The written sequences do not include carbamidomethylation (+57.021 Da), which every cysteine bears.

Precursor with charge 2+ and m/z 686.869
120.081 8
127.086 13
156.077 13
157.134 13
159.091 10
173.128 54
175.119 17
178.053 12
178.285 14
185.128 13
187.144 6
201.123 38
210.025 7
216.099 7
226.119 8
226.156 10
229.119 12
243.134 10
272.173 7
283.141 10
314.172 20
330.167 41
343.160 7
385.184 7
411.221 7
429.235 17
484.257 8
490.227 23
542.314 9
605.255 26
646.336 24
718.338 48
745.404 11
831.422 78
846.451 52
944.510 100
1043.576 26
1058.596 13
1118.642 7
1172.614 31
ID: SIEVLILDEADR
Probability correct: 99%
Runners-up: none close
Modifications: none | Molecular formula: C59H101N15O22 | Share of listed intensity explained: 64% | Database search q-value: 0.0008 | Protein: Probable ATP-dependent RNA helicase DDX27 (Ddx27, Q921N6) | Protein positions: 330-341 | Taxon: Mus musculus | Neutral mass: 1371.723 Da | Residues the ladder does not order: S1-I2, E9-D11
Ion assignments:
175.119	y1+
490.227	y4+
605.255	y5+
718.338	y6+
831.422	y7+
944.510	y8+
1043.576	y9+
1172.614	y10+
201.123	b2+
330.167	b3+
429.235	b4+
542.314	b5+
411.221	b4-H2O+
173.128	a2+
229.119	internal EV
243.134	internal IE

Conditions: The sample is from Mus musculus. Recorded for this sample: strain: EGFP-SSC cell line; material: spermatogonial stem cell lysate; time: 48 h differentiation co-culture; extract: biotin-streptavidin peptide pull-down, on-bead digest. Digested with trypsin. Acquired on Orbitrap Fusion Lumos. Fragments with a clear isotope pattern were recalculated as singly charged ions.